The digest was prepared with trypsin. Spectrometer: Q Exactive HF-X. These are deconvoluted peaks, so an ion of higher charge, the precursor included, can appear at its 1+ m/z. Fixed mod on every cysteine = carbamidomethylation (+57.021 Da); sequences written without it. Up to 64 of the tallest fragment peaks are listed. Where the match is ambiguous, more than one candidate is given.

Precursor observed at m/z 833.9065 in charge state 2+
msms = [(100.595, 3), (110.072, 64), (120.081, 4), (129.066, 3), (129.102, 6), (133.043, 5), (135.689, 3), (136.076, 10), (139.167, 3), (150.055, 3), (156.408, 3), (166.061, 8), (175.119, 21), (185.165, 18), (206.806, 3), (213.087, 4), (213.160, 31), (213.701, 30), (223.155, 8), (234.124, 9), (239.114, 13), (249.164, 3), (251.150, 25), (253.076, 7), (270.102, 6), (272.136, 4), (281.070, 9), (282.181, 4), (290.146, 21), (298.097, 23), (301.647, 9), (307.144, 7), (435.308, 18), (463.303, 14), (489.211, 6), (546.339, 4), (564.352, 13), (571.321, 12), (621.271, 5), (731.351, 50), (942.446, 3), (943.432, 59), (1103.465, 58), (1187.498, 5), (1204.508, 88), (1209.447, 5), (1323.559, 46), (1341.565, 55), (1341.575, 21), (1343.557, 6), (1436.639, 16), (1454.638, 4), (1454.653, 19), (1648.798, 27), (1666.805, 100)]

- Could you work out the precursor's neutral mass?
  With 1.00728 as the proton mass, (m/z − 1.00728) × 2 = 1665.798 Da.

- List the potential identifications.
  VILHTCPDCPIAN(deam)R
Est. probability: 0.95
Competing matches: none close

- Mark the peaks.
  110.072 H immonium | 133.043 C(cam) immonium | 175.119 y1+ | 185.165 a2+ | 213.087 internal-PD | 213.160 b2+ | 223.155 internal-LH-CO | 239.114 internal-HT | 251.150 internal-LH | 272.136 y2-H2O+ | 282.181 internal-PIA | 290.146 y2+ | 435.308 a4+ | 463.303 b4+ | 546.339 b5-H2O+ | 564.352 b5+ | 571.321 y5+ | 731.351 y6+ | 943.432 y8+ | 1103.465 y9+ | 1204.508 y10+ | 1323.559 y11-H2O+ | 1341.565 y11+ | 1436.639 y12-H2O+ | 1454.653 y12+ | 1666.805 prec+

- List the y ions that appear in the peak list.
  y1, y2, y5, y6, y8, y9, y10, y11 and y12.

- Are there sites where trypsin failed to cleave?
  The peptide contains none.

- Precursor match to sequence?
  Compared with the calculated m/z (833.9056), the error amounts to +1.0 ppm.

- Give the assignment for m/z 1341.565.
  Identity of m/z 1341.565: y11+ - the last 11 residues (HTCPDCPIANR), charge 1+.